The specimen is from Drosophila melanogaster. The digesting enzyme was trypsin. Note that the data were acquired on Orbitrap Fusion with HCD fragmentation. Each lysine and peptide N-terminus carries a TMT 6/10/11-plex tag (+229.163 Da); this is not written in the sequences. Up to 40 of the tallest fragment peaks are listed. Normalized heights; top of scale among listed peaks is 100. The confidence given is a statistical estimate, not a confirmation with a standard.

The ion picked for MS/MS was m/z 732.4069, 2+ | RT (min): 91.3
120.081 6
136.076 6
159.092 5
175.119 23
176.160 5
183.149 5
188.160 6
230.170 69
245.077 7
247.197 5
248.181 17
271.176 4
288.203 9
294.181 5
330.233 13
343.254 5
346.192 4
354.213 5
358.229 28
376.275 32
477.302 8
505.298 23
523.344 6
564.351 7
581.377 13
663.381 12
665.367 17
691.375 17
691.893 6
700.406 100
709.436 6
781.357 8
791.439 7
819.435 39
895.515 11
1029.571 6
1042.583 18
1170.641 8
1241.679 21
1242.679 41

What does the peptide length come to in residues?
Residues: 9.

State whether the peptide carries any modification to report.
Yes - oxidation on M7.

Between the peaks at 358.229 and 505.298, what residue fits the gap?
The match is phenylalanine (F): gap 147.069, residue mass 147.068.

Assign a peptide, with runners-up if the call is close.
QFWQPLM(ox)LR (99%)

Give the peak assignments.
imm(F) 120.081, imm(W) 159.092, y1 175.119, tag ion 230.170, y2-NH3 271.176, y2 288.203, a1 330.233, b1 358.229, a2 477.302, b2 505.298, y5-CH4SO 581.377, a3 663.381, b3 691.375, p-CH4SO(2+) 700.406, y6-CH4SO 709.436, a4 791.439, b4 819.435, y7-CH4SO 895.515, b6 1029.571, y8-CH4SO 1042.583

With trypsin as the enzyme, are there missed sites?
Zero missed sites.

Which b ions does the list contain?
b1, b2, b3, b4 and b6.